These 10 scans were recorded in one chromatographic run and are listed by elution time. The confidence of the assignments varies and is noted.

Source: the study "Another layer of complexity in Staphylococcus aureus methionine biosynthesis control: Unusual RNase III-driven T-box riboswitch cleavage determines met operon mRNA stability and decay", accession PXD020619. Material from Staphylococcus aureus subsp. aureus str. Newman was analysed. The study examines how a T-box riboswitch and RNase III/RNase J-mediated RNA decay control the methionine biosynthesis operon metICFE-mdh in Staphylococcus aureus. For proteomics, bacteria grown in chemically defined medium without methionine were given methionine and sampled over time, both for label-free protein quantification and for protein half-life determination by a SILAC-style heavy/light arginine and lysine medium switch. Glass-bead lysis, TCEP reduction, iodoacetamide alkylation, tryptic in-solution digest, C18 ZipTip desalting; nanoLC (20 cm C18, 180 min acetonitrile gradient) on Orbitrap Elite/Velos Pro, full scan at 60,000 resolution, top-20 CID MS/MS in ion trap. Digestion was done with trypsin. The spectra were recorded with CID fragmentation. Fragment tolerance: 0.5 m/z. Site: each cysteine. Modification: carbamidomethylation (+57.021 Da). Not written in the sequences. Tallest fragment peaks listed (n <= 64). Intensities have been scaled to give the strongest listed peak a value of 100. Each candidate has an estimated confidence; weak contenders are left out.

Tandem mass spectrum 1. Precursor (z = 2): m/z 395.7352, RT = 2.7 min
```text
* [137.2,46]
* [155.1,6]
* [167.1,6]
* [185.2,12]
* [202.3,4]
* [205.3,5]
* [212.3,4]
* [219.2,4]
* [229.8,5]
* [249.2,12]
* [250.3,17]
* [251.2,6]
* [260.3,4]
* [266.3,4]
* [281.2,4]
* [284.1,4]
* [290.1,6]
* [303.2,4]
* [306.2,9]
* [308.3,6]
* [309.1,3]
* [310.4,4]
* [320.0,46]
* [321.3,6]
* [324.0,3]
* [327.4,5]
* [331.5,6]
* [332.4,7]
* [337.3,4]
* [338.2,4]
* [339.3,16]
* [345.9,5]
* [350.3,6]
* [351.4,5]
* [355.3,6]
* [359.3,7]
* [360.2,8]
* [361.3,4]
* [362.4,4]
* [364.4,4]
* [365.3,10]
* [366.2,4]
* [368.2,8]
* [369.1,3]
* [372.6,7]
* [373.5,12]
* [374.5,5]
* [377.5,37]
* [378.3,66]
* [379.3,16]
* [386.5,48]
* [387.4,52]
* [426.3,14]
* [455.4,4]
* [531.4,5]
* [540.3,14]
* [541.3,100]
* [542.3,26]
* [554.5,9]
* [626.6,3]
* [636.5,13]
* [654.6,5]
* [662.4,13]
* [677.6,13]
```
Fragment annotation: 137.2 [y1-H2O] | 155.1 [y1] | 250.3 [b2] | 266.3 [y2-H2O] | 338.2 [y3-NH3] | 339.3 [y6++] | 355.3 [y3] | 365.3 [b3] | 386.5 [prec-H2O++] | 426.3 [y4] | 541.3 [y5] | 542.3 [y5 M+1] | 636.5 [b6] | 677.6 [y6]
Suggested sequence: LK[+8.0142]DAAEK[+8.0142]
How sure: 99%

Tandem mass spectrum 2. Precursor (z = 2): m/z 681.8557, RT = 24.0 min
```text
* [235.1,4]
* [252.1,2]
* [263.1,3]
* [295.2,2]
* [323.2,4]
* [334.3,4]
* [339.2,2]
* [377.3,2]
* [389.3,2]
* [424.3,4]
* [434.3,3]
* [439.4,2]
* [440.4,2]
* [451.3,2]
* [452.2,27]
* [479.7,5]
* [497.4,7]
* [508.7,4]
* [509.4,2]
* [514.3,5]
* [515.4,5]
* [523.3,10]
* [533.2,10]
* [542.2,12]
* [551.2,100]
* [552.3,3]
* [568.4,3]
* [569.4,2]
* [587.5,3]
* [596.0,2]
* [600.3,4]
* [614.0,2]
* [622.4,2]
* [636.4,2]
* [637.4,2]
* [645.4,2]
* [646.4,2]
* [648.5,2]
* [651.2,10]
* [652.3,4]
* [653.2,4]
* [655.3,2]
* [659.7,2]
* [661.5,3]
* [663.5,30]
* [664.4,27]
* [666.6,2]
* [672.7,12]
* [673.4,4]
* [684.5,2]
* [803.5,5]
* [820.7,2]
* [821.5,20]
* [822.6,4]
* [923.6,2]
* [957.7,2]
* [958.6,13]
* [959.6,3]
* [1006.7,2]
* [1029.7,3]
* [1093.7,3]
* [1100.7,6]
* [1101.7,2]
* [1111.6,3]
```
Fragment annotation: 252.1 [y2] | 263.1 [b2] | 334.3 [b3] | 339.2 [y3] | 377.3 [a4] | 514.3 [a5] | 542.2 [b5] | 551.2 [y10++] | 587.5 [y5] | 661.5 [b6-H2O] | 666.6 [y6-H2O] | 672.7 [prec-H2O++] | 803.5 [y7-H2O] | 821.5 [y7] | 822.6 [y7 M+1] | 923.6 [b8] | 958.6 [y8] | 959.6 [y8 M+1] | 1029.7 [y9] | 1093.7 [b10-H2O] | 1100.7 [y10] | 1101.7 [y10 M+1] | 1111.6 [b10]
Suggested sequence: YVAAHHPFTSPK[+8.0142]
How sure: 99%

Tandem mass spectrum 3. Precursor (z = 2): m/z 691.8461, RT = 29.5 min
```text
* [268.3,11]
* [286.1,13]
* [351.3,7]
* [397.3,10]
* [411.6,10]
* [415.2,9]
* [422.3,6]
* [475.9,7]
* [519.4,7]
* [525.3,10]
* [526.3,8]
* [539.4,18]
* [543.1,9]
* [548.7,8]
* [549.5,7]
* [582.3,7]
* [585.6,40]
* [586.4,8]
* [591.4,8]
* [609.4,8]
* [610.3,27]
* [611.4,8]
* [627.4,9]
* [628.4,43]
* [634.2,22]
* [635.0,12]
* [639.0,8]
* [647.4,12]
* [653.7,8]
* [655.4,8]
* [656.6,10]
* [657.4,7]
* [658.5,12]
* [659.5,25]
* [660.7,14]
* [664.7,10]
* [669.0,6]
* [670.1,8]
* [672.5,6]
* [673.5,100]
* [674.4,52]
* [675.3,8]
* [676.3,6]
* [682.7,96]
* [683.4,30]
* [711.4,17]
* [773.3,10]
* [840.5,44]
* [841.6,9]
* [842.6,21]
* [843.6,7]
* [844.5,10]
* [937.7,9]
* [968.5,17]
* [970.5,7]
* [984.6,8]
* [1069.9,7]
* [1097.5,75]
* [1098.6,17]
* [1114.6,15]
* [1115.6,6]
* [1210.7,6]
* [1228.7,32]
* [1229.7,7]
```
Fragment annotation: 268.3 [y2-H2O] | 286.1 [y2] | 351.3 [b3-H2O] | 415.2 [y3] | 422.3 [b4-H2O] | 525.3 [y4-H2O] | 539.4 [b5] | 582.3 [a6] | 610.3 [b6] | 611.4 [b6 M+1] | 672.5 [y5] | 682.7 [prec-H2O++] | 711.4 [b7] | 773.3 [y6] | 840.5 [b8] | 841.6 [b8 M+1] | 844.5 [y7] | 968.5 [b9] | 1097.5 [b10] | 1098.6 [b10 M+1] | 1210.7 [b11-H2O] | 1228.7 [b11] | 1229.7 [b11 M+1]
Suggested sequence: R[+10.0083]AMAVATEQEMK[+8.0142]
How sure: 99%

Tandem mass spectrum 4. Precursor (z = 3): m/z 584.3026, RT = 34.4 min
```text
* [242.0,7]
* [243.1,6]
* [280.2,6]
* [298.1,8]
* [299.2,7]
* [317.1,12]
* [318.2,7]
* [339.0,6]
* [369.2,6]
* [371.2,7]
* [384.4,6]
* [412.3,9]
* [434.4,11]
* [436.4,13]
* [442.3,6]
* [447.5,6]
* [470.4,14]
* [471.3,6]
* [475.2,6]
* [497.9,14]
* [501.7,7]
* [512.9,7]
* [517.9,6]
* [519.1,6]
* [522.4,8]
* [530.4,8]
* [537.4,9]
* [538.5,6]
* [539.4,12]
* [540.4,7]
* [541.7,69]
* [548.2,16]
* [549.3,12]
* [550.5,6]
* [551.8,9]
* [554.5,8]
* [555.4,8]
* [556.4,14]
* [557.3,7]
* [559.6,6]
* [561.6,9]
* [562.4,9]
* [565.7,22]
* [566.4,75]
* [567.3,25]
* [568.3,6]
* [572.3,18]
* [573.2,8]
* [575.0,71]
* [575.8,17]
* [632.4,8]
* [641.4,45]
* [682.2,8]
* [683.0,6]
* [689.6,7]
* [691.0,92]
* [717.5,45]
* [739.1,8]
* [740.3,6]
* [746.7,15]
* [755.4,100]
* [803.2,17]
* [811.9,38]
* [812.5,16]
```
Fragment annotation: 371.2 [b3] | 522.4 [y4] | 541.7 [y14+++] | 572.3 [b10++] | 691.0 [y12++] | 746.7 [b13++ or y13-H2O++] | 755.4 [y13++] | 803.2 [b14++ or y14-H2O++] | 811.9 [y14++]
Suggested sequence: KLEDADRLSNSDFLK
How sure: 40%
Runners-up: TTSVVDVTLNHNLDGR[+10.0083] [5%]; other [55%]
Different peptides fit this precursor.

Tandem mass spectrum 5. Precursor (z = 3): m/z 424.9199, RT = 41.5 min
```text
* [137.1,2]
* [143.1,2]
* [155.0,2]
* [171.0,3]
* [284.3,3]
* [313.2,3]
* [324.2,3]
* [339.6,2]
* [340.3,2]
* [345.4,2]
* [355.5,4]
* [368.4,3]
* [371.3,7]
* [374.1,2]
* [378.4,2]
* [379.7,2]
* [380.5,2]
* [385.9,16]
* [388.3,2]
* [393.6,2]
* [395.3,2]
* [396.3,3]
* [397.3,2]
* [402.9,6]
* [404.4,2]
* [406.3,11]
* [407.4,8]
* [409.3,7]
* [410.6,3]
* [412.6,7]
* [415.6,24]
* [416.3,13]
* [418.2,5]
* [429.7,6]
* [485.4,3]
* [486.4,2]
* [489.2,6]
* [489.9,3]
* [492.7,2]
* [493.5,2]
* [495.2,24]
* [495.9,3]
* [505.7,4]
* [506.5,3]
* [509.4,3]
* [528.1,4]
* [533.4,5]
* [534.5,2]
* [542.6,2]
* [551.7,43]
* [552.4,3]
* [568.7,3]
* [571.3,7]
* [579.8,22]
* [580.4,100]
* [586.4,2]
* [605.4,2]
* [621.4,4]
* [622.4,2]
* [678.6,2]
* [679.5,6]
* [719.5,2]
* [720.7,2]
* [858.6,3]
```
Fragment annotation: 284.3 [b3] | 415.6 [b4] | 495.2 [y8++] | 551.7 [y9++ or b10-NH3++] | 580.4 [y10++] | 858.6 [y7]
Suggested sequence: IGIMPGYIHK[+8.0142]K[+8.0142]
How sure: 95%

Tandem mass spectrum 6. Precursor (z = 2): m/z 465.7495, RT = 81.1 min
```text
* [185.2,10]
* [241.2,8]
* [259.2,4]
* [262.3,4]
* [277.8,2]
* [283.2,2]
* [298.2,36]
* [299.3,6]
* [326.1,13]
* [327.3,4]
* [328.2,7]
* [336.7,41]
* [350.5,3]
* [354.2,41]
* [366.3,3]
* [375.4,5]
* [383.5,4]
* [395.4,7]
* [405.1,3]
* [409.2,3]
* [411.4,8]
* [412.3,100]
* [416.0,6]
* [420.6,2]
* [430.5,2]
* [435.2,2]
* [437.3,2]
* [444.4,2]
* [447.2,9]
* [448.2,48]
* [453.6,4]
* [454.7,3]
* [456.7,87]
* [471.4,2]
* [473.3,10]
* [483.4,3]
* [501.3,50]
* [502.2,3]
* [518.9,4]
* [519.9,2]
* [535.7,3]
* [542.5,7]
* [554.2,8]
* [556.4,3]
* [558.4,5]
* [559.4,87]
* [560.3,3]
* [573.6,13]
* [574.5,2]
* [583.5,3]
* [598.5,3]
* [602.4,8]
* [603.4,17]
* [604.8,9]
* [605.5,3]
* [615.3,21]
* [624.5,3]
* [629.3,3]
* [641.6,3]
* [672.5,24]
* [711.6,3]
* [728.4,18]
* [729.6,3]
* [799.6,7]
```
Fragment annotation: 185.2 [y1] | 241.2 [b2-H2O] | 259.2 [b2] | 298.2 [y2] | 336.7 [y5++] | 354.2 [b3-H2O] | 412.3 [y3] | 456.7 [prec-H2O++] | 501.3 [b4-H2O] | 502.2 [b4-H2O M+1] | 559.4 [y4] | 560.3 [y4 M+1] | 615.3 [b5-H2O] | 672.5 [y5] | 728.4 [b6-H2O] | 729.6 [b6-H2O M+1]
Suggested sequence: EELFNLR[+10.0083]
How sure: 99%

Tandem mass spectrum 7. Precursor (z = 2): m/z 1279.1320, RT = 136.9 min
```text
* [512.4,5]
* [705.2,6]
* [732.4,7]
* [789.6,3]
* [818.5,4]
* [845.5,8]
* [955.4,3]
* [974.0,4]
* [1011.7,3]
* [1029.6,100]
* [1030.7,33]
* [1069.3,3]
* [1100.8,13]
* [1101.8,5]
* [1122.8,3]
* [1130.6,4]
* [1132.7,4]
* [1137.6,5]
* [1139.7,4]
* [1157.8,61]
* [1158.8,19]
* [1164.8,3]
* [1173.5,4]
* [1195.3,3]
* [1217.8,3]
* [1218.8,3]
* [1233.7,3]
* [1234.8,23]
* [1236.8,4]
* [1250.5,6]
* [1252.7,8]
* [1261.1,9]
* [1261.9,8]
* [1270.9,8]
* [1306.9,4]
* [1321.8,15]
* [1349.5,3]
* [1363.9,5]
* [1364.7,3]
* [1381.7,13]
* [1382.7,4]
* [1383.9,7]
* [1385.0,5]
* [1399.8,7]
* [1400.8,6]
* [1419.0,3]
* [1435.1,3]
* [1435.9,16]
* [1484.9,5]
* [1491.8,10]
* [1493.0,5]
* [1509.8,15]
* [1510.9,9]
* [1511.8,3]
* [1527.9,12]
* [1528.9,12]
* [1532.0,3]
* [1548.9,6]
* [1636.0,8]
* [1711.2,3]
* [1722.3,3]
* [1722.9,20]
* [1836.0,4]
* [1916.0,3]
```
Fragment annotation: 732.4 [y6] | 845.5 [y7] | 1122.8 [b10] | 1137.6 [y9] | 1217.8 [y10-NH3] | 1234.8 [y10] | 1236.8 [b11] | 1306.9 [b12-NH3] | 1321.8 [y11] | 1435.9 [y12] | 1548.9 [y13] | 1636.0 [y14] | 1722.9 [y15] | 1836.0 [y16]
Suggested sequence: QFIGEFISSLNSPEYIANQYTK[+8.0142]
How sure: 90%

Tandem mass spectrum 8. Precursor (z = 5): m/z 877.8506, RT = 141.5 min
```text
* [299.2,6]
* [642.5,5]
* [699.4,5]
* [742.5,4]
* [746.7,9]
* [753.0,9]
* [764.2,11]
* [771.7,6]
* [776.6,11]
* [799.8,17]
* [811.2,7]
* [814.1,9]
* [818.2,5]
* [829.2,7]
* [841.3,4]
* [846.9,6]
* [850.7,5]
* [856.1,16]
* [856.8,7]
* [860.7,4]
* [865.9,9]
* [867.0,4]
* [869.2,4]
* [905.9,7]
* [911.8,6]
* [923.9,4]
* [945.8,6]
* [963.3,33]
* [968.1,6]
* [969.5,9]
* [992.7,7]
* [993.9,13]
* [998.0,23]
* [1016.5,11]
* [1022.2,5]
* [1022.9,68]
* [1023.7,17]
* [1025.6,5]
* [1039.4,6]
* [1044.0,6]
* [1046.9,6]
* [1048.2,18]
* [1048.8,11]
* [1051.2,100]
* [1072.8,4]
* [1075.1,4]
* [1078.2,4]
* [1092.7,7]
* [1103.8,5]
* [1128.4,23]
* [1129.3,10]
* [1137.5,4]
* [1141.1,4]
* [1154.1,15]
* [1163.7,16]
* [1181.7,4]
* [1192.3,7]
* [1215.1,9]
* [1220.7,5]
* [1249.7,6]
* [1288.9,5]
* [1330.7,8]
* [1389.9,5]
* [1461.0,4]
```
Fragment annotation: 299.2 [b3] | 764.2 [y13++] | 799.8 [y14++] | 814.1 [y22+++ or b8] | 856.1 [y15++] | 963.3 [y17++] | 1016.5 [y27+++] | 1048.2 [y19++ or y28-H2O+++] | 1128.4 [y20++] | 1163.7 [y21++] | 1215.1 [y33+++] | 1288.9 [b24++]
Suggested sequence: GQIVDETALIDALDNK[+8.0142]EILACGLDVLANEPIDHTHPLMGR[+10.0083]
How sure: 90%

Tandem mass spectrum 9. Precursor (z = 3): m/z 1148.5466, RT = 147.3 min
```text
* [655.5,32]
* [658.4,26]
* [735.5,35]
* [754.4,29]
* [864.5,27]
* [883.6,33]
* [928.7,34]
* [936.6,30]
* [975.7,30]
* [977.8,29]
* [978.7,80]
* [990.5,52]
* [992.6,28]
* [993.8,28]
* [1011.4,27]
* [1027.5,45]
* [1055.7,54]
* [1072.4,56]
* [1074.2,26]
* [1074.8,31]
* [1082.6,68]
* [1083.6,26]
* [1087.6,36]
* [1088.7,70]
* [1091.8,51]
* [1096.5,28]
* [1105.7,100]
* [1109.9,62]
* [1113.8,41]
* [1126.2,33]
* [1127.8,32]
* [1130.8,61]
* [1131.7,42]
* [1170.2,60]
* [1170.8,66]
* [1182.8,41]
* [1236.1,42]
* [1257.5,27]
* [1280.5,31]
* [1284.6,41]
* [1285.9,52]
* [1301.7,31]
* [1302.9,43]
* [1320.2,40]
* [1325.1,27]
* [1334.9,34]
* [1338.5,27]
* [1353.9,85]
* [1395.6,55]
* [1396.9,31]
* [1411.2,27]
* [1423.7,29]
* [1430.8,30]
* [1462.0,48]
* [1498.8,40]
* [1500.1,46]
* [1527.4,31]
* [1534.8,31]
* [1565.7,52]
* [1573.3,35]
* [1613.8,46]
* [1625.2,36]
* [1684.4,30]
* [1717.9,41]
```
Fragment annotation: 655.5 [y6] | 754.4 [y7] | 864.5 [b8] | 883.6 [y8] | 975.7 [b9-NH3] | 992.6 [b9] | 1105.7 [b10] | 1109.9 [y10] | 1170.2 [y20++] | 1338.5 [y23-H2O++] | 1395.6 [b24++] | 1430.8 [b25++] | 1613.8 [b14] | 1717.9 [y15]
Suggested sequence: ADDTFSNIQLPFYTLSDYNELIEVAENEGK[+8.0142]
How sure: 90%

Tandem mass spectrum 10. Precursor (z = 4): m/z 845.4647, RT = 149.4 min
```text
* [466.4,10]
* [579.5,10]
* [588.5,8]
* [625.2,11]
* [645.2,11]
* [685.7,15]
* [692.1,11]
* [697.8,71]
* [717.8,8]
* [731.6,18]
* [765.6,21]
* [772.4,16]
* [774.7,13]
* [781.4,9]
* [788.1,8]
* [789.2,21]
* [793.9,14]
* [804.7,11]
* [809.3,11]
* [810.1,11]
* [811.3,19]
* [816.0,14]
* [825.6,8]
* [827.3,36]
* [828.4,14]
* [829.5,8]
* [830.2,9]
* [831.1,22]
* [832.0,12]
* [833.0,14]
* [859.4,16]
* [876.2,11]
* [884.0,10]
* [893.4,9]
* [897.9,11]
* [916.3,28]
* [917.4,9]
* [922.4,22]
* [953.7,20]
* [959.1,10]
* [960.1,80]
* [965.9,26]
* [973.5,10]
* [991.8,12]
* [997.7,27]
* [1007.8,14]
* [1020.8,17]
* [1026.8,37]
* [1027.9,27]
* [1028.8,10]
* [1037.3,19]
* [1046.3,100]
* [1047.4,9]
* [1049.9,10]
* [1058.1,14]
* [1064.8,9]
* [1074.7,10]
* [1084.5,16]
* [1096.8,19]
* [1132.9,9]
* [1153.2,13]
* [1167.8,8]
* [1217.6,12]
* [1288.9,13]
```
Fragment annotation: 466.4 [b5-H2O] | 697.8 [y20+++] | 816.0 [y16++] | 859.4 [y17++ or y8-NH3] | 916.3 [y18++] | 997.7 [y19++] | 1046.3 [y20++] | 1074.7 [b10] | 1096.8 [y21++] | 1153.2 [y22++] | 1288.9 [b12]
Suggested sequence: GLLSIIDNTFLTPYLSTPLAEGADIVLHSATK[+8.0142]
How sure: 90%